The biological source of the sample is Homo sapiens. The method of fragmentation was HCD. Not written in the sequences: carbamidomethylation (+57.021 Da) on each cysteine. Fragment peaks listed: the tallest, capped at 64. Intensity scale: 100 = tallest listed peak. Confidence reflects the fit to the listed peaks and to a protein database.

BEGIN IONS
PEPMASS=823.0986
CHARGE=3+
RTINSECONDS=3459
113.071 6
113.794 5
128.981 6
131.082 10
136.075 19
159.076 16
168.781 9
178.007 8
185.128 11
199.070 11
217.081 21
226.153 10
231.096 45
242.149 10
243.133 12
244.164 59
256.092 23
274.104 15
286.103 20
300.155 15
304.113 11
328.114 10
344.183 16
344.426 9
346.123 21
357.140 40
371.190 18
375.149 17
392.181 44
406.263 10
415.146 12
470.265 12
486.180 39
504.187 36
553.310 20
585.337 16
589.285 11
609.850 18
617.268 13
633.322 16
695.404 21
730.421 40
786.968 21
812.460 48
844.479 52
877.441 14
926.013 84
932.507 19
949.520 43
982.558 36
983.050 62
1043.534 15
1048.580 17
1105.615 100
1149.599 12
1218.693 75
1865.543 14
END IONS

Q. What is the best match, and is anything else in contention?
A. ASDTELYDLAAVLGVHNLLNNPK (prob. 99%)

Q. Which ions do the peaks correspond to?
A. y10 = 1105.615, y17(2+) = 926.013, y11 = 1218.693, y2 = 244.164, y16(2+) = 844.479, y7 = 812.460, TE internal = 231.096, LYD internal = 392.181, y8 = 949.520, y14(2+) = 730.421, b4-H2O = 357.140, b5-H2O = 486.180, y18(2+) = 982.558, b5 = 504.187, b3-H2O = 256.092, DTE internal = 346.123, DT internal = 217.081, y15(2+) = 786.968, SDT-H2O internal = 286.103, y10(2+) = 553.310, y8-NH3 = 932.507, immonium Y = 136.075, DLAA internal = 371.190, y11(2+) = 609.850, b4 = 375.149, y9 = 1048.580, y5 = 585.337, b2 = 159.076, TEL internal = 344.183, b3 = 274.104, DLA internal = 300.155, b6 = 617.268, EL internal = 243.133, a6 = 589.285, SDT internal = 304.113, DT-H2O internal = 199.070, LA internal = 185.128, y2-H2O = 226.153, DTE-H2O internal = 328.114, AAV internal = 242.149, a2 = 131.082

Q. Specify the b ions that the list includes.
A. b2, b3, b4, b5 and b6.

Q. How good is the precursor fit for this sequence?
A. Using the theoretical m/z of 823.0991, one obtains an error of -0.6 ppm.